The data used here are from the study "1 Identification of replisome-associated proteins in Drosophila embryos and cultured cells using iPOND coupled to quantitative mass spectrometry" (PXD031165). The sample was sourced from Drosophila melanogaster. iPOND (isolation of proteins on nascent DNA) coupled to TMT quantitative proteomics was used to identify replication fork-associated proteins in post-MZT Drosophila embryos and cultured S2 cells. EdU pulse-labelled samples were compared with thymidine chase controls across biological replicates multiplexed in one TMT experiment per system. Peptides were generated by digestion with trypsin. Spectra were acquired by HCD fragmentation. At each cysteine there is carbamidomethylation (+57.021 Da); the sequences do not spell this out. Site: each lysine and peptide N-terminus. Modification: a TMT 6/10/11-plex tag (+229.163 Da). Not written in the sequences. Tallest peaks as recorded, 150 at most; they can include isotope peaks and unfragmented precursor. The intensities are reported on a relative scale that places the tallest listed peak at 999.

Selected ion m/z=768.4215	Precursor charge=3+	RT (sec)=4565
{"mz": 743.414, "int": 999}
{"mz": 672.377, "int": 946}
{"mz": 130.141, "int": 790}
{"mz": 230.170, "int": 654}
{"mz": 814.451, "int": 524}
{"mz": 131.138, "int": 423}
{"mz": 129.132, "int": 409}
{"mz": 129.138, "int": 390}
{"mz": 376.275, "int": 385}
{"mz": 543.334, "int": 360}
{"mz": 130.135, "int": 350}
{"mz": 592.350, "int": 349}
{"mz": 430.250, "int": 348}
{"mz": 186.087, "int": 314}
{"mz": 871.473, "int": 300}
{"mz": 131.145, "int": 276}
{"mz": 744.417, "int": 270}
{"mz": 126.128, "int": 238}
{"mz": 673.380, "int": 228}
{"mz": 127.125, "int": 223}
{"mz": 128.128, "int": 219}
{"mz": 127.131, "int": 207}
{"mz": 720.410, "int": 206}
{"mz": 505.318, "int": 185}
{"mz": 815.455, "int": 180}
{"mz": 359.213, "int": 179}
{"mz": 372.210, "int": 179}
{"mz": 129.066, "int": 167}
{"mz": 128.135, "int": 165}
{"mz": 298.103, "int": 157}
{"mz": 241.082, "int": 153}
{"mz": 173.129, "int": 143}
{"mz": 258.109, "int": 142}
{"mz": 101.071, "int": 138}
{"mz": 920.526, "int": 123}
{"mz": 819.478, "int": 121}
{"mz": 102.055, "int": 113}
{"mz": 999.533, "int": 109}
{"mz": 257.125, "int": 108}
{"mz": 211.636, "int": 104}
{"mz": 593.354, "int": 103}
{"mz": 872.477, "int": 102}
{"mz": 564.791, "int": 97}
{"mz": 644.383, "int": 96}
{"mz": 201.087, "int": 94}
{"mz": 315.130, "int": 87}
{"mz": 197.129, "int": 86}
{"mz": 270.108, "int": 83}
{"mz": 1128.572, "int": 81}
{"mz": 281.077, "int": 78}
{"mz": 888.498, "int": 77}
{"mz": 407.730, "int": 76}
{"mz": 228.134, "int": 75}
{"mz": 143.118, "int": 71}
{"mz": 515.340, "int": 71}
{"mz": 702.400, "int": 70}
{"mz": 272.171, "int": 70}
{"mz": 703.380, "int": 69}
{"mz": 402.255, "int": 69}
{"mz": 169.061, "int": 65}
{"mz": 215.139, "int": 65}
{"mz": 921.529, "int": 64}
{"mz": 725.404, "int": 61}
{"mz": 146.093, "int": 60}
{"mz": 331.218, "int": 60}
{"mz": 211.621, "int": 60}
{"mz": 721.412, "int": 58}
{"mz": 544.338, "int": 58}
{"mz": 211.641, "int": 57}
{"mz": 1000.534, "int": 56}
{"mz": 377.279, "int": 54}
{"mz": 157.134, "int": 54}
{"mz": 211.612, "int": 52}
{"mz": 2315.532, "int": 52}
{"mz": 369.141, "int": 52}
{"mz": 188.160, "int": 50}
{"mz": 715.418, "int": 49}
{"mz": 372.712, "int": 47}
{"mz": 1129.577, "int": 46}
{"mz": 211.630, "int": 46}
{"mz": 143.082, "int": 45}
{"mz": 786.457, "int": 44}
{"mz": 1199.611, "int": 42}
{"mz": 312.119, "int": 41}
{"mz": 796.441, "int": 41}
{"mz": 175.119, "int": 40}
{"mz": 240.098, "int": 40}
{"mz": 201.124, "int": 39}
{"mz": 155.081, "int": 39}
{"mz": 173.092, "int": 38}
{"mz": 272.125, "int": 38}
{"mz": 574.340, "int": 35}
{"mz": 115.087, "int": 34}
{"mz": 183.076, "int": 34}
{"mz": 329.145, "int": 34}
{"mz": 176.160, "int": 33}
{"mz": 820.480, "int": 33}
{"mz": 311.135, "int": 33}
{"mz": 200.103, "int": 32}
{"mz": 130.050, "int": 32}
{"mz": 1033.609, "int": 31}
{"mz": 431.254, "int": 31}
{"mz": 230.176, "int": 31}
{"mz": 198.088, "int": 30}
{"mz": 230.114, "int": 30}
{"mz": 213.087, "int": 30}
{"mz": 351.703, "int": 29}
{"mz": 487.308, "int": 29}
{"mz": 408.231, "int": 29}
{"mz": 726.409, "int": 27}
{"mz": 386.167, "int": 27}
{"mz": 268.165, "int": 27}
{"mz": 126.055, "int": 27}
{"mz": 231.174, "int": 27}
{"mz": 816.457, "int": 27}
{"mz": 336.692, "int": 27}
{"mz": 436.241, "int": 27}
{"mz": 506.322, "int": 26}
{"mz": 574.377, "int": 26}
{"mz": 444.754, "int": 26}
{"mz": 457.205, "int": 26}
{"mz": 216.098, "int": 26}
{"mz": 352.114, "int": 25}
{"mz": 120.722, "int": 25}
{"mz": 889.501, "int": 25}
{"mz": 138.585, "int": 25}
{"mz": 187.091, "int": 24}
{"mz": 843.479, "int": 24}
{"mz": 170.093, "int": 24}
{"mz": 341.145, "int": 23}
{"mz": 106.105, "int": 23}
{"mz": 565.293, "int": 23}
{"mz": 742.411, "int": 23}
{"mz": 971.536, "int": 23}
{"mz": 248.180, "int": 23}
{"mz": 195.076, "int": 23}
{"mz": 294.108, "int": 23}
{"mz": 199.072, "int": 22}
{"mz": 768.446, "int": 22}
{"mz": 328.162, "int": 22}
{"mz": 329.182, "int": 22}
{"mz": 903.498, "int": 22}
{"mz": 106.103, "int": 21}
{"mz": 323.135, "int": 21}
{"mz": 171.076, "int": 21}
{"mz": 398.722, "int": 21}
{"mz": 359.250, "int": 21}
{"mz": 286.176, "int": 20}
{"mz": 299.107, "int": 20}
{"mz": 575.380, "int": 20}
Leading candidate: EAIEAAGQEAAITVQSEK [99%]
PTMs: only the fixed ones | Elemental formula: C93[13C]8H169N23[15N]2O35 | Mass error: +0.2 ppm | Share of listed intensity explained: 84% | Protein: Nucleolar protein 56 (Nop56, Q8IGT5) | Residues: 424-441 | Residues the ladder does not order: none
Ions assigned: imm Q = 101.071, imm E = 102.055, internal AA-28 = 115.087, tag reporter = 126.128, tag reporter = 127.125, tag reporter = 127.131, tag reporter = 128.128, tag reporter = 128.135, internal AG = 129.066, tag reporter = 129.132, tag reporter = 129.138, tag reporter = 130.135, tag reporter = 130.141, tag reporter = 131.138, tag reporter = 131.145, internal AA = 143.082, internal EA-28 = 173.092, internal TV-28 = 173.129, internal EA-18 = 183.076, internal GQ = 186.087, internal GQ+i = 187.091, internal IT-18 = 197.129, internal QS-18 = 198.088, internal AAG = 200.103, internal EA = 201.087, internal TV = 201.124, internal IT = 215.139, internal QS = 216.098, internal VQ = 228.134, internal QE-28 = 230.114, cleaved tag = 230.170, cleaved tag+i = 231.174, internal QE-18 = 240.098, internal AGQ = 257.125, internal QE = 258.109, internal AIT-18 = 268.165, internal EAA = 272.125, internal AIT = 286.176, internal QEA-18 = 311.135, internal GQE = 315.130, internal AAGQ = 328.162, internal QEA = 329.145, internal TVQ = 329.182, a1 = 331.218, y4-18^2 = 351.703, b1 = 359.213, y1-17 = 359.250, y1 = 376.275, y1+i = 377.279, internal AGQE = 386.167, a2 = 402.255, b2 = 430.250, b2+i = 431.254, y2-18 = 487.308, y2 = 505.318, y2+i = 506.322, a3 = 515.340, b3 = 543.334, b3+i = 544.338, y3-18 = 574.340, y3 = 592.350, y3+i = 593.354, a4 = 644.383, b4 = 672.377, b4+i = 673.380, y4-18 = 702.400, y4-17 = 703.380, a5 = 715.418, y4 = 720.410, y4+i = 721.412, b5-18 = 725.404, b5-18+i = 726.409, b5 = 743.414, b5+i = 744.417, a6 = 786.457, b6-18 = 796.441, b6 = 814.451, b6+i = 815.455, b6+2i = 816.457, y5 = 819.478, y5+i = 820.480, a7 = 843.479, b7 = 871.473, b7+i = 872.477, y6-17 = 903.498, y6 = 920.526, y6+i = 921.529, a8 = 971.536, b8 = 999.533, b8+i = 1000.534, y7 = 1033.609, b9 = 1128.572, b9+i = 1129.577, b10 = 1199.611